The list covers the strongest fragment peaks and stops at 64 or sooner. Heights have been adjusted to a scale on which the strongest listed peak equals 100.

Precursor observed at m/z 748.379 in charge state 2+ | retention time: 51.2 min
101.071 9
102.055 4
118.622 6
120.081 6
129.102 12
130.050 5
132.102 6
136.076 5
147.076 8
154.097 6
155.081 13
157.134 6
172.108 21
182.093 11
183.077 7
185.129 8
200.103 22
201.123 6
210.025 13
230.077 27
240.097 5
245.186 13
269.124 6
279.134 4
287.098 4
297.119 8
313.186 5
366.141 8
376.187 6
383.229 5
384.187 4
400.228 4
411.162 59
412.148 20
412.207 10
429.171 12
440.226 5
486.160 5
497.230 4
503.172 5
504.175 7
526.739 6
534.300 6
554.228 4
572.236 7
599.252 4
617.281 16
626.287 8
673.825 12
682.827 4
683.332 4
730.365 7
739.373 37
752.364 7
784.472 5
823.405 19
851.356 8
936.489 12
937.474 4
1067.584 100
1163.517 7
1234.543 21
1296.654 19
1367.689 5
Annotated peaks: a1 = 101.071, immonium E = 102.055, y1 = 132.102, int(PG) = 155.081, int(AL-CO) = 157.134, a2 = 172.108, b2-H2O = 182.093, b2-NH3 = 183.077, int(AL) = 185.129, b2 = 200.103, int(GGD) = 230.077, b3-NH3 = 240.097, y2 = 245.186, b4-NH3 = 297.119, int(QAL) = 313.186, int(PSQA) = 384.187, b5-H2O = 411.162, b5-NH3 = 412.148, b5 = 429.171, int(PGER) = 440.226, b11^2+ = 526.739, y10^2+ = 534.300, b13-H2O^2+ = 617.281, b13^2+ = 626.287, b14-H2O^2+ = 673.825, b14^2+ = 682.827, b14^2+ isotope = 683.332, parent-H2O^2+ = 739.373, y7 = 784.472, b9-NH3 = 851.356, y10 = 1067.584, b12-NH3 = 1163.517, b13-NH3 = 1234.543, y13 = 1296.654, y14 = 1367.689
Candidates:
* QAGGDPGERPSQALL, probability 0.99
Formula: C62H102N20O23 | Share of listed intensity explained: 72% | Bond coverage: 7 of 14 | Protein: Ephrin type-B receptor 6 (EPHB6, O15197) | Location: 926-940 | Species: Homo sapiens | Precursor neutral mass: 1494.743 Da

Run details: Biological source: Homo sapiens. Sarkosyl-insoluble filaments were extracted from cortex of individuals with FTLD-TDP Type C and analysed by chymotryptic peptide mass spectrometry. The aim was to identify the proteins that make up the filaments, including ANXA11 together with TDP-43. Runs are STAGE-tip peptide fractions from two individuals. Conditions of this sample: material: prefrontal cortex, sarkosyl-insoluble filament extract; clinical group: FTLD-TDP type C; extract: sarkosyl-insoluble, chymotrypsin digest; fraction: 1. Proteins were proteolysed with chymotrypsin. Fragment spectra were generated by HCD and measured on Q Exactive Plus.